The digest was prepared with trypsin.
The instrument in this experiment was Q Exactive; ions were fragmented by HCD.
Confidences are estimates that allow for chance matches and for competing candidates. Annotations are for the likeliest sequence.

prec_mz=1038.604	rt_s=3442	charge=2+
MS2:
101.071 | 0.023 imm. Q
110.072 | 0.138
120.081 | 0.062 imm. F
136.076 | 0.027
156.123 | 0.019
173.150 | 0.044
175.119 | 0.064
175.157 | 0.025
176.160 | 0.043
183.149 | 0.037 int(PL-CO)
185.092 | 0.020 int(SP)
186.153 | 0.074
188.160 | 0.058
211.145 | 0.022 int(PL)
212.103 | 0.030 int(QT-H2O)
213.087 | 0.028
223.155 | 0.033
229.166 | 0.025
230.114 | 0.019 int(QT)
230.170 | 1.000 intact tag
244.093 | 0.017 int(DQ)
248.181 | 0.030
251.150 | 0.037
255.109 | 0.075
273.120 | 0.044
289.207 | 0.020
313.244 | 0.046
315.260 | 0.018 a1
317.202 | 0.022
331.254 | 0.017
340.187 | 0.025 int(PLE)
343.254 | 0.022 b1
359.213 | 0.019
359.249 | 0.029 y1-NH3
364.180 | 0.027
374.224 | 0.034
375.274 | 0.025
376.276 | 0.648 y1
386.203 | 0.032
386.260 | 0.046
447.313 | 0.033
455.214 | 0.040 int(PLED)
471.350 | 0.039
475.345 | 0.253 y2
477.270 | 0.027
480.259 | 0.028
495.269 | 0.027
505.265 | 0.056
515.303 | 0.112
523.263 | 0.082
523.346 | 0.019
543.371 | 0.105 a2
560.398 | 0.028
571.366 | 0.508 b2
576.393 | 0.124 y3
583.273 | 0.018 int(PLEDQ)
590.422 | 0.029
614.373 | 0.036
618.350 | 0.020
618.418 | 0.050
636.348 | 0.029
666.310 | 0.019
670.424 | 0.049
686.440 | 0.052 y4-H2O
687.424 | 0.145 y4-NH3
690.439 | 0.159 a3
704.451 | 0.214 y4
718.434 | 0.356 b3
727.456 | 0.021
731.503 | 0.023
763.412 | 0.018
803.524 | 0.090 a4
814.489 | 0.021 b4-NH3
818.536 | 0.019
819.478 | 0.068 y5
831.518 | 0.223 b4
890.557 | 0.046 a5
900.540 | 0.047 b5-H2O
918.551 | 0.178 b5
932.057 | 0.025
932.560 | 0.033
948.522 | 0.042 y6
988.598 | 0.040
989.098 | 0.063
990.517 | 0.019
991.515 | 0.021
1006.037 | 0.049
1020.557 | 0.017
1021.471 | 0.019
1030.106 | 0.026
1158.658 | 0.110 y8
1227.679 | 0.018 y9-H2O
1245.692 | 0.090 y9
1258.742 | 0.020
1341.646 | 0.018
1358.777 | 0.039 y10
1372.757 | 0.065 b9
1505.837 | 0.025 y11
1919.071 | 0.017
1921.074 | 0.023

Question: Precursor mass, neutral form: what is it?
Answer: Subtract 1.00728 from the m/z and multiply the result by 2: 2075.193 Da.

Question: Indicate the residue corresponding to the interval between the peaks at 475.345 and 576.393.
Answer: Observed difference: 101.048. Matching residue: threonine (T). Residue mass: 101.048.

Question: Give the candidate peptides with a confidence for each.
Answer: (tmt)-LK(succ)FISPLEDQTVK(tmt) (fairly high, 90%)

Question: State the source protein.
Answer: Titin (Ttn, A2ASS6), residues 13363 to 13375.